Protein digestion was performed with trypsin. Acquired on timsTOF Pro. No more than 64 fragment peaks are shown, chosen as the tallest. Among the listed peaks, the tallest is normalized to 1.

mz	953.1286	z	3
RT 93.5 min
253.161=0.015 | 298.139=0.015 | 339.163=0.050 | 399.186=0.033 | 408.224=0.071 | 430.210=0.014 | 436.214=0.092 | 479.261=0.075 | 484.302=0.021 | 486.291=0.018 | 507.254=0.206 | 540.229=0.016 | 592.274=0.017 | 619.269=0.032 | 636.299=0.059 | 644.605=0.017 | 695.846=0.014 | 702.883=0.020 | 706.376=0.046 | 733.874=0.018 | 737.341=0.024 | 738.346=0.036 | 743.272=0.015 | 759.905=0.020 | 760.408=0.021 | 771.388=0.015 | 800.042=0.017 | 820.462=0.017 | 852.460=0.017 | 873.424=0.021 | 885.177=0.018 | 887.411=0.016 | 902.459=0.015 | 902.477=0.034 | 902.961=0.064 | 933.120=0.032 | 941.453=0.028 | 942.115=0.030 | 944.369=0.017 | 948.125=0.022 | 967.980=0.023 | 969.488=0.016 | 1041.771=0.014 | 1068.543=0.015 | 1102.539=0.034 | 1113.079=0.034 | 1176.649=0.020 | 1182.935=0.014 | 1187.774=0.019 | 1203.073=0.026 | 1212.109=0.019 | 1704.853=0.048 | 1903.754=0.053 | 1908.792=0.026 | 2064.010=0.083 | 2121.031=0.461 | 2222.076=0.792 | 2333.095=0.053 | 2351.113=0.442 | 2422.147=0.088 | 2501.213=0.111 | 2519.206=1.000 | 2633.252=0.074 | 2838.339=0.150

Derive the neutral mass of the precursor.
2856.364 Da; that is (m/z − 1.00728) times 3.

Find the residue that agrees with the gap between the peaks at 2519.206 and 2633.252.
The residue mass of asparagine (N) is 114.043, which matches the gap of 114.046.

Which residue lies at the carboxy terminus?
Lysine, symbol K.

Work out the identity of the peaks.
298.139,internal PAE
339.163,b3+
399.186,internal PAET
408.224,a4+
436.214,b4+
479.261,a5+
486.291,y4+
507.254,b5+
592.274,internal EWLY
619.269,b6-NH3+
636.299,b6+
706.376,y6+
737.341,b7+
759.905,y12++
760.408,y12++ 13C
902.459,y15++
967.980,y16++
1102.539,y19-H2O++
1203.073,y21-NH3++
1704.853,y14+
2064.010,y17+
2121.031,y18+
2222.076,y19+
2333.095,y20-H2O+
2351.113,y20+
2422.147,y21+
2501.213,y22-H2O+
2519.206,y22+
2633.252,y23+

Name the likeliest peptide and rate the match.
1. (-17.03)-QLNPAETGEMVEGDRLEWLYGPLEK, probability 0.99

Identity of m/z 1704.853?
Identity of m/z 1704.853: y14+ - the last 14 residues (EGDRLEWLYGPLEK), charge 1+.